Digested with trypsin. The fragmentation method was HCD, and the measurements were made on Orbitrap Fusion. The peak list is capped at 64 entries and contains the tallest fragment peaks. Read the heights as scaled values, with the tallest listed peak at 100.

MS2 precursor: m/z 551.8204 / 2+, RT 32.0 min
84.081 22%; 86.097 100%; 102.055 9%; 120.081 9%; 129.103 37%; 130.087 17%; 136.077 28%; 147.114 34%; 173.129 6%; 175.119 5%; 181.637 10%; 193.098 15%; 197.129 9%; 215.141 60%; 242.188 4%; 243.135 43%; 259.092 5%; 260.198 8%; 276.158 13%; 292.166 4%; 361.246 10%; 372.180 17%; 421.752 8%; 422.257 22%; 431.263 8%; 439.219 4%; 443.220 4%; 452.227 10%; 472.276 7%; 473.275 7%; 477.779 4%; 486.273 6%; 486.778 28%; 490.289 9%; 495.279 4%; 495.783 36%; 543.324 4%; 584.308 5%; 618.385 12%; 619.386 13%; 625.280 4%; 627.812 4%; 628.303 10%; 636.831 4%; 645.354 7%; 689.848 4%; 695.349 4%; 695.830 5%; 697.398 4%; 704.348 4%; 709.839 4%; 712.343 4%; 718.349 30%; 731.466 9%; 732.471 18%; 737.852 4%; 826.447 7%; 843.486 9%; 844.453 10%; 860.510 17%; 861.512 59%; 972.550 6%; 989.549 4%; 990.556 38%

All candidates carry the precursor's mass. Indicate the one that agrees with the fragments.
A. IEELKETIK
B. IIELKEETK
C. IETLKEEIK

IEELKETIK, option A. Matches (b and y ions) = 11 for A, 3 for B and 6 for C.

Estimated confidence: 99%
Matched peaks: 84.081 [immonium K-NH3]; 86.097 [immonium L/I]; 102.055 [immonium E]; 129.103 [y1-H2O]; 130.087 [y1-NH3]; 147.114 [y1]; 215.141 [a2]; 242.188 [y2-H2O]; 243.135 [b2]; 259.092 [int. EE]; 260.198 [y2]; 361.246 [y3]; 372.180 [b3]; 421.752 [y7-H2O^2]; 472.276 [y4-H2O]; 486.273 [y8-H2O^2]; 490.289 [y4]; 495.279 [y8^2]; 618.385 [y5]; 731.466 [y6]; 843.486 [y7-NH3]; 860.510 [y7]; 989.549 [y8]